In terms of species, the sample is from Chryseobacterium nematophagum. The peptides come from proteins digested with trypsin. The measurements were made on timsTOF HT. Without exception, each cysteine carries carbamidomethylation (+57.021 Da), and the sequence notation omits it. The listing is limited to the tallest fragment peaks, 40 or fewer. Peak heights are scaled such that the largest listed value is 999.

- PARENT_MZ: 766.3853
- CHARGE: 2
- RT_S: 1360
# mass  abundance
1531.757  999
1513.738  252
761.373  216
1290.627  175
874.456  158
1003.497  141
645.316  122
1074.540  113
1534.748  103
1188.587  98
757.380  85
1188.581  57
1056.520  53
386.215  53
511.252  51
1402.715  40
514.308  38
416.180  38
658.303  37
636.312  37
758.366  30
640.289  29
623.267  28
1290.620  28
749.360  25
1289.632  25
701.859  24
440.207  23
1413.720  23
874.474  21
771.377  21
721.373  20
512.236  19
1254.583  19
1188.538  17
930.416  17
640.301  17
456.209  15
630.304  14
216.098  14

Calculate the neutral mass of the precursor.
1530.756 Da, from (m/z − 1.00728) × 2.

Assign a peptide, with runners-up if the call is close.
  ELTNAEICSKNPR (0.99)

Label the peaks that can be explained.
386.215	y3
514.308	y4
761.373	y6
874.456	y7
1003.497	y8
1074.540	y9
1188.581	y10
1289.632	y11
645.316	y11++
1402.715	y12
701.859	y12++
658.303	b6
1056.520	y9-H2O
636.312	y11-H2O++
511.252	b5-H2O
512.236	b5-NH3
640.289	b6-H2O
757.380	precursor-H2O++
1531.757	precursor
216.098	int. TN
416.180	int. TNAE